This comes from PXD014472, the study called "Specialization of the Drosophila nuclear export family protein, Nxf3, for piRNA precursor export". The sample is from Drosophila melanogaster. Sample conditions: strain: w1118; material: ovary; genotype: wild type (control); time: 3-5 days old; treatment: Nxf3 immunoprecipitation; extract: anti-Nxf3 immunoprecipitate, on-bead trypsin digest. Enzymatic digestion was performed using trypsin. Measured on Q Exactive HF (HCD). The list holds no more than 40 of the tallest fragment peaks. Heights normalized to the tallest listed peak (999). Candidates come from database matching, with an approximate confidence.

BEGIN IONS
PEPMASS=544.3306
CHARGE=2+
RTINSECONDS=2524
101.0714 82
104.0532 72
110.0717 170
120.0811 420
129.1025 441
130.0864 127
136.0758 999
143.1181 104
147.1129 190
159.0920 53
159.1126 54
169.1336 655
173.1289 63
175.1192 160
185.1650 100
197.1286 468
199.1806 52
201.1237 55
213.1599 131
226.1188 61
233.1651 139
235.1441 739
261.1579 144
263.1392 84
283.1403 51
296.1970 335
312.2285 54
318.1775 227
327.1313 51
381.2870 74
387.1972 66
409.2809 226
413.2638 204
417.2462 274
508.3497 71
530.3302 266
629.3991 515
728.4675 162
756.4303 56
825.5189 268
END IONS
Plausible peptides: {"YVPVVLVGNK": 0.99}
Modified residues: none; Chemical formula: C52H86N12O13; Mass error: +2.7 ppm; Share of listed intensity explained: 79%; Cleavages seen: 8 of 9; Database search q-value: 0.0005; Taxon: Drosophila melanogaster; Neutral mass: 1086.647 Da
Peak identities: y1 +K = 147.1129, y2 +N = 261.1579, y3 +G = 318.1775, y4 +V = 417.2462, y5 +L = 530.3302, y6 +V = 629.3991, y7 +V = 728.4675, y8 +P = 825.5189, y8^2 = 413.2638, b2 +YV = 263.1392, y1-H2O = 129.1025, y1-NH3 = 130.0864, a2 = 235.1441, int VP-CO = 169.1336, int VL-CO = 185.1650, int VP = 197.1286, int VL = 213.1599, int VPV = 296.1970, int VVL = 312.2285, int PVVL = 409.2809, int PVVLV = 508.3497, immonium Y = 136.0758